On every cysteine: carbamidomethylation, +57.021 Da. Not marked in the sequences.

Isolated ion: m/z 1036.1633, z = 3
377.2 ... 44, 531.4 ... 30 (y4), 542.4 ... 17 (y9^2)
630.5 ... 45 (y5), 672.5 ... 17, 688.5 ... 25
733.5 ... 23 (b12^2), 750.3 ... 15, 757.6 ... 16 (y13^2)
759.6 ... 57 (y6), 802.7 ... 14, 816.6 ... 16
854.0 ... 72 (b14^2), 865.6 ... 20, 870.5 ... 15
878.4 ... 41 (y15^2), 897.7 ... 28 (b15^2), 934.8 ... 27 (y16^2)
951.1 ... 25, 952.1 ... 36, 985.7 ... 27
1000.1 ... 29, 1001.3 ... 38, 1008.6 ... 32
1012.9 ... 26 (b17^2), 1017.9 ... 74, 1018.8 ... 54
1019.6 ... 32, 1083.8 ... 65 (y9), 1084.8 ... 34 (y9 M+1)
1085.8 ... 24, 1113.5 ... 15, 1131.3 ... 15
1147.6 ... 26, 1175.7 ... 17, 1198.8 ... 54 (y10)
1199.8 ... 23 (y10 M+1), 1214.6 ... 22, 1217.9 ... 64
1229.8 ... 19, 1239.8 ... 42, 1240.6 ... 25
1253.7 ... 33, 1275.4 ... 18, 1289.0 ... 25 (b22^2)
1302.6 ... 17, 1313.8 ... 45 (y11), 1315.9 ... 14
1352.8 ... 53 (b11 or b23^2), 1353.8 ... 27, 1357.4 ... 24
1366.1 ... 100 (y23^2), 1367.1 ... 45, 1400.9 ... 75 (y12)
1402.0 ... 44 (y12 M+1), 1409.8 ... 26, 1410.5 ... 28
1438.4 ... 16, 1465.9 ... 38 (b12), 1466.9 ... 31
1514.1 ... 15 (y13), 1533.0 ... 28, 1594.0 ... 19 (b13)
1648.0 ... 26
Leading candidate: NYVPQDM[+15.9949]M[+15.9949]DILLQLSDDPNLEVQLDR [probable, 90%]
PTMs: oxidation on M7 and oxidation on M8; Elemental formula: C132H212N34O48S2; Precursor error: +1.5 ppm; Matched intensity: 47%; Cleavages seen: 12 of 25; Measured neutral mass: 3105.468 Da; Order not fixed by the main ion series: N1-V3, P4-I10, P18-L20, Q23-R26

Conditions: The sample is from Populus tremula x Populus alba. Digestion: trypsin. Data acquired on LTQ Orbitrap Velos. Expect fragment mass errors of up to 0.5 m/z.